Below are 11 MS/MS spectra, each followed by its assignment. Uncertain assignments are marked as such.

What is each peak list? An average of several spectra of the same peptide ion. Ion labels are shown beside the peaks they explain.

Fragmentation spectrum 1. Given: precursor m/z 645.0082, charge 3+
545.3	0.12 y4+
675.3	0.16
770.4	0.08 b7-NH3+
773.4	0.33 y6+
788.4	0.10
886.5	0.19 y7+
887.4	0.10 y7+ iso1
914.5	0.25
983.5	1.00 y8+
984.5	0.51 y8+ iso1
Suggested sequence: LM[Oxidation]LGENLYPLVEQLER
Estimated probability: 90%
Molecular formula: C86H141N21O27S

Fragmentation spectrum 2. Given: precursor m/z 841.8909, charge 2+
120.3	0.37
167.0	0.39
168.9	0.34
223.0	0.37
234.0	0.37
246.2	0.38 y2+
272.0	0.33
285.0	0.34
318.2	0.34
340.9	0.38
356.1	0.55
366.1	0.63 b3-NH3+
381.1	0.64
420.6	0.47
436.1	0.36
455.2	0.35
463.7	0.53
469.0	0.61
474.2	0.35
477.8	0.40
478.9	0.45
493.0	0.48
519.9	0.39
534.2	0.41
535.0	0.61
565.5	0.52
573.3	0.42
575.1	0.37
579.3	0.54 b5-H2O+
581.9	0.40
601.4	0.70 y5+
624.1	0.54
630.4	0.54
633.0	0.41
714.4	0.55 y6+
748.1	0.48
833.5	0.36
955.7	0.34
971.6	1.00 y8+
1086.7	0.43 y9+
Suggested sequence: QS[Phospho]SITDQELNLQAR
Estimated probability: 60%
Not ruled out: QSS[Phospho]ITDQELNLQAR (confidence 25%)
Positional isomers that this scan does not fully resolve.

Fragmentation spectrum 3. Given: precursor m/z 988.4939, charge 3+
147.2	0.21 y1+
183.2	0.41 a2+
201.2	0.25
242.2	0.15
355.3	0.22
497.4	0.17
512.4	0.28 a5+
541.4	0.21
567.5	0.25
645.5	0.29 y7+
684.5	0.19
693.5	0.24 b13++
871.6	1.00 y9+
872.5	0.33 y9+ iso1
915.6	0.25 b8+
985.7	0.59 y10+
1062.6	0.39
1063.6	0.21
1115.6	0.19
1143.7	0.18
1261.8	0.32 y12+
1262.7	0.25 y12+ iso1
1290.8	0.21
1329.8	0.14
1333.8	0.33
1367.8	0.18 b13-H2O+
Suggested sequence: PLESLPYDSPGQTFVAFENPEGVIATGK
Estimated probability: 60%

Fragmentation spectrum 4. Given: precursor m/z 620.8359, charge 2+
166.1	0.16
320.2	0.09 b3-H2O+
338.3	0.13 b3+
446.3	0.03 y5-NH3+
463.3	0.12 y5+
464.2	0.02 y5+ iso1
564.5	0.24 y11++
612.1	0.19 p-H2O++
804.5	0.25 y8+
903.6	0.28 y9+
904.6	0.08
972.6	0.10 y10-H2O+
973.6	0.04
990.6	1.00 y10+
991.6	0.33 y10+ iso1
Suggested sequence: LHSVELVGSGSR
Estimated probability: 90%
Molecular formula: C52H89N17O18

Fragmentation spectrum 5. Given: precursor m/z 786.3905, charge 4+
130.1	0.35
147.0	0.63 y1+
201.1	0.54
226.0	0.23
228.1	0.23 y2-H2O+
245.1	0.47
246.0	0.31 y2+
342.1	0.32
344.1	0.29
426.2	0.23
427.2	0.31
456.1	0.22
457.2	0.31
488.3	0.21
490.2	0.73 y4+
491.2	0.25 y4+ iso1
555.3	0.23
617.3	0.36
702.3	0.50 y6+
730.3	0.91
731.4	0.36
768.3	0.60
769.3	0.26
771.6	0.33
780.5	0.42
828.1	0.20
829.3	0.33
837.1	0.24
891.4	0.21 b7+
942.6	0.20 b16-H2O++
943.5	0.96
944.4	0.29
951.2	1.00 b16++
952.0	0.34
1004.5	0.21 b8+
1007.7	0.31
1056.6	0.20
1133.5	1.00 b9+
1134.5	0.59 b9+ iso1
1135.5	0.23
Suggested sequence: LPLWHDELEPQN[Deamidated]SLLDILAAGNPDPM[Oxidation]VQ
Estimated probability: 40%
Not ruled out: LPLWHDELEPQ[Deamidated]NSLLDILAAGNPDPM[Oxidation]VQ (confidence 25%); LPLWHDELEPQNSLLDILAAGN[Deamidated]PDPM[Oxidation]VQ (confidence 25%)
Positional isomers that this scan does not fully resolve.

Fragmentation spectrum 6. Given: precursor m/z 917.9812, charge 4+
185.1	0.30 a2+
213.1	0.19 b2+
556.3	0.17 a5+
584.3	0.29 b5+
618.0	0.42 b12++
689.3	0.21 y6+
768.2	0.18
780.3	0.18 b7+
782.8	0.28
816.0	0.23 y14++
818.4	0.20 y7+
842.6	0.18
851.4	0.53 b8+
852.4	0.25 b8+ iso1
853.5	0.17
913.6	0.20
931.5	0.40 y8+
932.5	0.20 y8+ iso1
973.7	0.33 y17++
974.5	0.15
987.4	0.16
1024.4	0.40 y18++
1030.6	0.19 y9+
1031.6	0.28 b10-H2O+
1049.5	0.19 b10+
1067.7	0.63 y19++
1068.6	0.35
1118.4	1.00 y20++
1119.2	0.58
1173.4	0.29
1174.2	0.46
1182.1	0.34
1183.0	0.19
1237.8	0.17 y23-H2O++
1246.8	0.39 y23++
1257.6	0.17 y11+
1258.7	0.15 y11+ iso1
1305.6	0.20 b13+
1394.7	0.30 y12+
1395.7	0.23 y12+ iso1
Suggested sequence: LVSFHPVAPTQGAQ[Deamidated]TSTSEVHVHNLVIEQSLVSR
Estimated probability: 50%
Not ruled out: LVSFHPVAPTQGAQTSTSEVHVHN[Deamidated]LVIEQSLVSR (confidence 40%); LVSFHPVAPTQ[Deamidated]GAQTSTSEVHVHNLVIEQSLVSR (confidence 10%)
Positional isomers that this scan does not fully resolve.

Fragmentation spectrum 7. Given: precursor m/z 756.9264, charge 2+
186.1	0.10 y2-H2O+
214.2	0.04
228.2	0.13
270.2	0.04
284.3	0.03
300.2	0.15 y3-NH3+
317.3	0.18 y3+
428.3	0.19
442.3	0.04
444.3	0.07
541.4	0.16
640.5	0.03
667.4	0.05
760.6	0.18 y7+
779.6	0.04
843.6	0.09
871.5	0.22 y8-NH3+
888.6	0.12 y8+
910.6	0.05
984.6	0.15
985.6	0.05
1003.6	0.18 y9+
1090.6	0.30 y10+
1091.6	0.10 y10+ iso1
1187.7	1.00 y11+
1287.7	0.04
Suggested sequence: LLVPSDQIGC[Carbamidomethyl]ILGK
Estimated probability: 90%
Molecular formula: C67H117N17O20S

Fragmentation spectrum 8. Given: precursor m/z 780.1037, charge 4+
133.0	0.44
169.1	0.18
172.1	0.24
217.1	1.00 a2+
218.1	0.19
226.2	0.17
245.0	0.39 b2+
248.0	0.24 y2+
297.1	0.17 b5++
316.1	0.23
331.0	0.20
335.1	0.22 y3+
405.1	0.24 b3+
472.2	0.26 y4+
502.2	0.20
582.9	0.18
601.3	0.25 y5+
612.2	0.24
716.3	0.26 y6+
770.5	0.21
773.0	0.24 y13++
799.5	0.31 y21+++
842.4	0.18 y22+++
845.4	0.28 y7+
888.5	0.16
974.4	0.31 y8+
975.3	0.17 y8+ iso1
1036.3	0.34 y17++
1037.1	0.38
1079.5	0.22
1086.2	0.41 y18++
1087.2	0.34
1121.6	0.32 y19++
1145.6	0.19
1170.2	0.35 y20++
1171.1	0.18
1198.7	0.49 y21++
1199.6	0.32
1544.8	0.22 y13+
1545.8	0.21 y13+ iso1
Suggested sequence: MLC[Carbamidomethyl]STEGPAVDFQHPVFNIEEDEHSTK
Estimated probability: 99%
Molecular formula: C134H201N35O47S2

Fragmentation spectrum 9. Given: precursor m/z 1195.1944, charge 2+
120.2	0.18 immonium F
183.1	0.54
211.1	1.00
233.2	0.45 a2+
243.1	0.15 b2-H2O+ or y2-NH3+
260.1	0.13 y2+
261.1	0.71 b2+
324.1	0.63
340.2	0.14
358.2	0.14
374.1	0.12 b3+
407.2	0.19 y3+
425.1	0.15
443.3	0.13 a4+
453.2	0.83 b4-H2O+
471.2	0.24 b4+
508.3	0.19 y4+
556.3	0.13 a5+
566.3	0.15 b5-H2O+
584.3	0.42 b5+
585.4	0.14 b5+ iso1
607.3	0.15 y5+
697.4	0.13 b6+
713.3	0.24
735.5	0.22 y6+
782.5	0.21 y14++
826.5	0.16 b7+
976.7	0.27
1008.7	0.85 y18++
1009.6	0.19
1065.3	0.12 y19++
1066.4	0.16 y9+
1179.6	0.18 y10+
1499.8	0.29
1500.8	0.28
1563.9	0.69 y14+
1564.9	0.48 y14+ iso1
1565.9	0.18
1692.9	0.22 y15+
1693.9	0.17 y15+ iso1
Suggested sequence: LFIPLIEPSSIIM[Oxidation]AIQVTFLK
Estimated probability: 99%
Molecular formula: C115H189N23O29S

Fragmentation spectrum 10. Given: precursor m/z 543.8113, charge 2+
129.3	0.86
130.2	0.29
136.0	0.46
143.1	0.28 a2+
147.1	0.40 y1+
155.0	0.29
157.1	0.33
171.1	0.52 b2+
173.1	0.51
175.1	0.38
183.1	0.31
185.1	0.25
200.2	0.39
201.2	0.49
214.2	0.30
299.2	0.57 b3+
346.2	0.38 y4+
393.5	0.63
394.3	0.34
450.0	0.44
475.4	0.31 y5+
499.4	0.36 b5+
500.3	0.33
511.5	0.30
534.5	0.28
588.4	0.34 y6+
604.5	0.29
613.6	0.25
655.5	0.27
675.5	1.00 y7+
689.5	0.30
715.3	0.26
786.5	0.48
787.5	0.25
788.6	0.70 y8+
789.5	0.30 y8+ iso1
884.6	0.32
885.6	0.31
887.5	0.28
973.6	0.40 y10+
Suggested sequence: LGQLSLEAAGK
Estimated probability: 98%
Molecular formula: C47H83N13O16

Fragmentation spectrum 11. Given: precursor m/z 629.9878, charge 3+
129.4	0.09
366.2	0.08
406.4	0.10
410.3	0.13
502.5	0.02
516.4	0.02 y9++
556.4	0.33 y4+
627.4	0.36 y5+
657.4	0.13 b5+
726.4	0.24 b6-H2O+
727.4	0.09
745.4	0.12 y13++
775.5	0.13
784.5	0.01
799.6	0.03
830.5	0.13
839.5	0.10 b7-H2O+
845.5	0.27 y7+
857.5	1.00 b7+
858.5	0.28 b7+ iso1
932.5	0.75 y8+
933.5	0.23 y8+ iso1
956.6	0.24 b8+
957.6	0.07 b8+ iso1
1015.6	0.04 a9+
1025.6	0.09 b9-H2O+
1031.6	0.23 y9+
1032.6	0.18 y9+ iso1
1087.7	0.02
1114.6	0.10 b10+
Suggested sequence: LEREESLVSAFAFFDK
Estimated probability: 99%
Molecular formula: C87H130N20O27

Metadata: Organism(s): Zea mays. Fragmentation method: HCD. Low-resolution MS/MS; allow 0.5 m/z on fragment masses.